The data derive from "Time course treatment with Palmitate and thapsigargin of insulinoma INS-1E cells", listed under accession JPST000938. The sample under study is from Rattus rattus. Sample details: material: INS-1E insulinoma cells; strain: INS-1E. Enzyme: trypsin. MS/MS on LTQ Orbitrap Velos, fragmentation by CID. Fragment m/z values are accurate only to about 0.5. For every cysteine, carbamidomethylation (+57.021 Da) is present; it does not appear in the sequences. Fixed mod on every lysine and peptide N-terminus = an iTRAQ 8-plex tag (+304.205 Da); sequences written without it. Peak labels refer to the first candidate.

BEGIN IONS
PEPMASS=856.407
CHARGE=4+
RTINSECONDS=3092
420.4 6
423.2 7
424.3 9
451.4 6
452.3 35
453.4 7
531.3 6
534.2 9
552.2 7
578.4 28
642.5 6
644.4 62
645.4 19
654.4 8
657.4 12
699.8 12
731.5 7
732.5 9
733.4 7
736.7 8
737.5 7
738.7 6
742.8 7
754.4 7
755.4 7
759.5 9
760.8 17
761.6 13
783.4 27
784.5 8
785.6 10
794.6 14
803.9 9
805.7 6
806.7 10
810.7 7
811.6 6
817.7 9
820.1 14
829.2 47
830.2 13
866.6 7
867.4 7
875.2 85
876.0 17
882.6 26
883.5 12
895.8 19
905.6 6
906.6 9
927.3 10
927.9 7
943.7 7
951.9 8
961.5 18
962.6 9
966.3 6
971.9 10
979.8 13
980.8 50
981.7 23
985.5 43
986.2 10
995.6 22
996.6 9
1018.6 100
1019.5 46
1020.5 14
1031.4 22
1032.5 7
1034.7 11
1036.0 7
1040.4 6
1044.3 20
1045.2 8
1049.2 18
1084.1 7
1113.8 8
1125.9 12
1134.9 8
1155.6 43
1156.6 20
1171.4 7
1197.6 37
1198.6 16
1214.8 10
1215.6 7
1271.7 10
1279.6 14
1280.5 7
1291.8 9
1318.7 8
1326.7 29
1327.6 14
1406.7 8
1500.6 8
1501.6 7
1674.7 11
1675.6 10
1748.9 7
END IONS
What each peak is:
mz,ion
531.3,y4
644.4,y5
759.5,y6
961.5,y8
1018.6,y9
1155.6,y10
578.4,y10++
1318.7,y11
1674.7,y15
895.8,y16++
951.9,y17++
980.8,y18++
1049.2,y19++
699.8,y19+++
1113.8,y20++
1214.8,y22++
452.3,b1
654.4,b2
783.4,b3
882.6,b4
995.6,b5
1197.6,b7
1326.7,b8
732.5,b9++
760.8,b10++
817.7,b11++
1748.9,b12
875.2,b12++
927.3,b22+++
1044.3,b16-H2O++
424.3,a1
453.4,b1 isotope
645.4,y5 isotope
784.5,b3 isotope
883.5,b4 isotope
962.6,y8 isotope
996.6,b5 isotope
1019.5,y9 isotope
1156.6,y10 isotope
1198.6,b7 isotope
1327.6,b8 isotope
1675.6,y15 isotope
Sequence: FW[Oxidation]EVISDEHGIDPTGTYHGDSDLQLDR
Chance of being right: 0.75
Also possible: none in contention
Neutral mass: 3421.599 Da